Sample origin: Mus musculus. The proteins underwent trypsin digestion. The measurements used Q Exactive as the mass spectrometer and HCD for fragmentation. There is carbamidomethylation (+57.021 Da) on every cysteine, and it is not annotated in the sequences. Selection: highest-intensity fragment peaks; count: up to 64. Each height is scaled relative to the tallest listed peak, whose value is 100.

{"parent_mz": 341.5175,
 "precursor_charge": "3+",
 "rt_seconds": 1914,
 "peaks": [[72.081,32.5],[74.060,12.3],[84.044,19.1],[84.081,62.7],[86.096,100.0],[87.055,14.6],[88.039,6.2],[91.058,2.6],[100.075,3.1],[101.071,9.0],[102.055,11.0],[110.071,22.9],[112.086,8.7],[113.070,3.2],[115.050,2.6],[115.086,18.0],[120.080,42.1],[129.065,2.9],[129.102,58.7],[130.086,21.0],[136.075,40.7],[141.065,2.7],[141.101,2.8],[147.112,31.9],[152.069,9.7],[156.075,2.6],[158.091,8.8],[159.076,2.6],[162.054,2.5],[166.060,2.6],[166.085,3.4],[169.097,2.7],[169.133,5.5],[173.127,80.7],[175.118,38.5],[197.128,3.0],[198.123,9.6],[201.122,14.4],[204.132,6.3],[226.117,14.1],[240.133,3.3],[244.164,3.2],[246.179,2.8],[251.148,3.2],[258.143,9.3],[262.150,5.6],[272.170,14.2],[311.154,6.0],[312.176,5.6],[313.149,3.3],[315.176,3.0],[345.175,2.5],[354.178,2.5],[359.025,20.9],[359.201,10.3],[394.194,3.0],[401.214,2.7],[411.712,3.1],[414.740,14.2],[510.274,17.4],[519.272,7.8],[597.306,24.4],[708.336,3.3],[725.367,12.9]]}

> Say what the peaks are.
y1 = 175.118, y2 = 312.176, y4 = 510.274, y5 = 597.306, y6 = 725.367, y7++ = 411.712, b2 = 201.122, y1-NH3 = 158.091, y6-NH3 = 708.336, y6-H2O++ = 354.178, a2 = 173.127, int PQS = 313.149, Imm-T = 74.060, Imm-Q-NH3 = 84.044, Imm-L/I = 86.096, Imm-Q = 101.071, Imm-H = 110.071, Imm-R-NH3 = 112.086

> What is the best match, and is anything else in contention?
SLPQSPTHR
Assignment confidence: firm

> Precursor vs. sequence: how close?
Referenced to the computed m/z of 341.5174, the error is +0.2 ppm.

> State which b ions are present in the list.
b2.